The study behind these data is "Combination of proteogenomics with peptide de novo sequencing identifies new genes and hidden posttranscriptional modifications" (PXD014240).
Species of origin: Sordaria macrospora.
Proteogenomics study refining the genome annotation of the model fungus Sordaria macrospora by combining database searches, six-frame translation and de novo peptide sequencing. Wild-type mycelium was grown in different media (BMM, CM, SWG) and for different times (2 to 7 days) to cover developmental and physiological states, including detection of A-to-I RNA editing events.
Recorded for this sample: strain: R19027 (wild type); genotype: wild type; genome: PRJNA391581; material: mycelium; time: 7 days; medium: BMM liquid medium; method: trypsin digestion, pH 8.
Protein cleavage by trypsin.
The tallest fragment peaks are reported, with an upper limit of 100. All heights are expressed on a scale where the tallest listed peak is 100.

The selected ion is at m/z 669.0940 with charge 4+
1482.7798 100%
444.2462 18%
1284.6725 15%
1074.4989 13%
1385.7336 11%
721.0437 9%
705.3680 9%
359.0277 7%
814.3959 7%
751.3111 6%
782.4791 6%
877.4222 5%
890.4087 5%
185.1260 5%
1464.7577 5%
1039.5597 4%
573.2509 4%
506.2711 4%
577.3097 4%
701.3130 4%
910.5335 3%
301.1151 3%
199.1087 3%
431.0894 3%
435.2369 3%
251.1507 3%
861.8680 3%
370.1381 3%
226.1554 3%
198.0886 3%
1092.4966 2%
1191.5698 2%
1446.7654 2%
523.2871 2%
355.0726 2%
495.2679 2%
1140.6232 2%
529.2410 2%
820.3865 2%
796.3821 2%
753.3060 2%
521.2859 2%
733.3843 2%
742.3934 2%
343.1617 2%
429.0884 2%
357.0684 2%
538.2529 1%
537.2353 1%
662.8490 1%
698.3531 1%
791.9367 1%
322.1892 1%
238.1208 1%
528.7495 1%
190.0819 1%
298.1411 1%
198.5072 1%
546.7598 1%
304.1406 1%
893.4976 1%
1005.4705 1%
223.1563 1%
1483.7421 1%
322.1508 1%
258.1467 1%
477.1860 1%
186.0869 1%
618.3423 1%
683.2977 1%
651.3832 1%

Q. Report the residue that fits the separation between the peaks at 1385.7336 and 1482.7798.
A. The residue matching the gap of 97.0462 is proline (P), residue mass 97.0528.

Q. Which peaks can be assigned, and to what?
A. 444.2462 y4; 782.4791 y7; 910.5335 y8; 1039.5597 y9; 1140.6232 y10; 1284.6725 y12; 1385.7336 y13; 1482.7798 y14; 322.1508 b3; 435.2369 b4; 506.2711 b5; 577.3097 b6; 705.3680 b7; 820.3865 b8; 877.4222 b9; 1005.4705 b10; 1092.4966 b11; 546.7598 b11^2; 1191.5698 b12; 258.1467 y2-H2O; 651.3832 y6-H2O; 893.4976 y8-NH3; 1464.7577 y14-H2O; 733.3843 y14-NH3^2; 304.1406 b3-H2O; 1074.4989 b11-H2O; 538.2529 b11-NH3^2; 186.0869 int(GQ); 199.1087 int(PT); 223.1563 int(HL-CO); 226.1554 int(PK); 251.1507 int(HL); 298.1411 int(PAE); 301.1151 int(QN[+0.9840]G); 322.1892 int(HLA); 343.1617 int(PTGS); 523.2871 int(PKPAE); 573.2509 int(PTGSTE)

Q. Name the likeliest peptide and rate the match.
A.
  SPHLAAQN[+0.9840]GQSVPTGSTEQLPKPAEK [firm]